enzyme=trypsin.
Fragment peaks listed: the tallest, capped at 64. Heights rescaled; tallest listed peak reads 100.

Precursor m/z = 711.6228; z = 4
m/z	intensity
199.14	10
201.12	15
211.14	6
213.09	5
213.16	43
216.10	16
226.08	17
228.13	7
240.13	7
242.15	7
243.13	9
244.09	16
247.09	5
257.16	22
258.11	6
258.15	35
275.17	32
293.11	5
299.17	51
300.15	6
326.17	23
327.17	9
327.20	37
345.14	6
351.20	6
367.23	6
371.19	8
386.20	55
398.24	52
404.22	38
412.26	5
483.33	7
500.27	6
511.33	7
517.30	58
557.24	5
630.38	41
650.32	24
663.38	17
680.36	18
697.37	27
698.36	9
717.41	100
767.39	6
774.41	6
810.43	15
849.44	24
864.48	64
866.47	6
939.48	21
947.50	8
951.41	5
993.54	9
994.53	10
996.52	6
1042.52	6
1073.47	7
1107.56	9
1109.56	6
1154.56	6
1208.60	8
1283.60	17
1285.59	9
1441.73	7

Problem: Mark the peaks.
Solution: y2 +QK (275.17); y3 +E (404.22); y4 +I (517.30); y5 +L (630.38); y6 +S (717.41); y7 +F (864.48); y9 +NE (1107.56); b2 +VL (213.16); b3 +N (327.20); b4 +A (398.24); b5 +L (511.33); b14++ (697.37); y2-H2O (257.16); y2-NH3 (258.15); y3-H2O (386.20); y4-NH3 (500.27); b7-NH3 (680.36); a5 (483.33); internal SL (201.12); internal PI (211.14); internal TN (216.10); internal NE-H2O (226.08); internal LN (228.13); internal ALG (242.15); internal EI (243.13); internal NE (244.09); internal EQ (258.11); internal LNA (299.17); internal PID (326.17); internal ETN (345.14); internal IEQ (371.19); internal LNAL (412.26)

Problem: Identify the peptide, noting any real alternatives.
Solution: VLNALGEPIDGKGEIETNEFSLIEQK
Estimated confidence: 99%

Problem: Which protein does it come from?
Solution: ATP synthase subunit alpha (atpA, P55987, Helicobacter pylori), residues 108 to 133.

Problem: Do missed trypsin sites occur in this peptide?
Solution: 1, after K12.

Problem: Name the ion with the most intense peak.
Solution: m/z 717.41 is labelled y6, which refers to the last 6 residues (SLIEQK), charge 1+.